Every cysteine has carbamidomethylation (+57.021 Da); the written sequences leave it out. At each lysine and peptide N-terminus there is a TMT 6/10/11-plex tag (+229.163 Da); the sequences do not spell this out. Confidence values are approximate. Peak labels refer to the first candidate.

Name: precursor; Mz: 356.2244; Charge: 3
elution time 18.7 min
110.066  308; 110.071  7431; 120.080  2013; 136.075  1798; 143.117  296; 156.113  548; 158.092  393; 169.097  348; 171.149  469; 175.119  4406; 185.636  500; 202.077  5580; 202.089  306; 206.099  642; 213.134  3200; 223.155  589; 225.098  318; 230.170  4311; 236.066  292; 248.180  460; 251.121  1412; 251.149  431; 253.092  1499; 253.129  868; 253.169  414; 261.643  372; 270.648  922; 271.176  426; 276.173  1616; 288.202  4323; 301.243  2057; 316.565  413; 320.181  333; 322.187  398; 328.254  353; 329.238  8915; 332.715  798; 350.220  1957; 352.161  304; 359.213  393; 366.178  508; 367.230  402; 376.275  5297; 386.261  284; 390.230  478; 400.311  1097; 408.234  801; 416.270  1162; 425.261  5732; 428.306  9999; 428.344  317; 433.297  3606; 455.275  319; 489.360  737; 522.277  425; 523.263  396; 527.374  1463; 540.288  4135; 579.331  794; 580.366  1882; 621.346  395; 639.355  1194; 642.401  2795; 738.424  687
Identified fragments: [(428.306, "b2+"), (329.238, "b1+"), (110.071, "H immonium"), (425.261, "y3+"), (175.119, "y1+"), (288.202, "y2+"), (230.170, "intact tag"), (540.288, "y4+"), (213.134, "y3++"), (642.401, "b4+"), (301.243, "a1+"), (350.220, "p-H2O+++"), (253.092, "internal DH"), (527.374, "b3+"), (639.355, "y5+"), (400.311, "a2+"), (270.648, "y4++"), (408.234, "y3-NH3+"), (738.424, "y6+"), (223.155, "internal HI-CO"), (366.178, "internal DHI"), (390.230, "b5++"), (251.149, "internal HI"), (271.176, "y2-NH3+"), (522.277, "y4-H2O+"), (523.263, "y4-NH3+"), (621.346, "y5-H2O+"), (158.092, "y1-NH3+"), (261.643, "y4-H2O++"), (320.181, "y5++"), (225.098, "internal DH-CO"), (352.161, "internal VDH")]
Assignment: VVVDHIR
Estimated probability: 99%
Bond coverage: 6 of 6
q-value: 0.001
Residues whose order the peaks leave open: none

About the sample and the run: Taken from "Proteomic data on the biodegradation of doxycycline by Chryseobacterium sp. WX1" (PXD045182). organism=Chryseobacterium sp. P567. The sample: strain: WX1; material: cells; time: 24 h; medium: doxycycline degradation medium. Protein cleavage by trypsin. Peptides were fragmented with HCD and the spectra were recorded on Orbitrap Exploris 480.